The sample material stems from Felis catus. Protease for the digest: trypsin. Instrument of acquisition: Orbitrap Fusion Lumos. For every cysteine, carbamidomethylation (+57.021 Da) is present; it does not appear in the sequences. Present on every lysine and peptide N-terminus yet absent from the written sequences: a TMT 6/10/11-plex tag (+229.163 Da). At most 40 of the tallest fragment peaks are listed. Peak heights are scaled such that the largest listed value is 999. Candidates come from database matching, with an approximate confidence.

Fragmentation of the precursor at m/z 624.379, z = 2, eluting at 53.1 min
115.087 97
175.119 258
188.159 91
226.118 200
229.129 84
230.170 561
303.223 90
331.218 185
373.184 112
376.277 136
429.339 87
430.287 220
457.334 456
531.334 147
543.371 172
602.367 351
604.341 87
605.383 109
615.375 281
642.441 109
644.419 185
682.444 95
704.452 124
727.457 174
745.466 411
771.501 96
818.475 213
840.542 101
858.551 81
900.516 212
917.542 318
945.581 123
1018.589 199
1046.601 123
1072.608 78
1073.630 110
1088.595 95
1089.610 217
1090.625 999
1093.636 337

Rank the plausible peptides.
TVTLTISGAR - 99%

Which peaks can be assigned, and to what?
m/z 230.170: intact tag
m/z 745.466: b5
m/z 917.542: y9
m/z 615.375: precursor-H2O^2
m/z 175.119: y1
m/z 430.287: b2
m/z 818.475: y8
m/z 900.516: y9-NH3
m/z 644.419: b4
m/z 331.218: b1
m/z 727.457: b5-H2O
m/z 531.334: b3
m/z 945.581: b7
m/z 373.184: y4-NH3
m/z 840.542: b6-H2O
m/z 303.223: a1
m/z 604.341: y6
m/z 229.129: y2-NH3
m/z 858.551: b6

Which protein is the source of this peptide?
Ig lambda variable (A0A291NH97), residues 88 to 97; it is shared, with other genes numbering 1.

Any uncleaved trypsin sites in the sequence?
No site was missed.

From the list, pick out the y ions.
y1, y6, y8 and y9.

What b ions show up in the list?
b1, b2, b3, b4, b5, b6 and b7.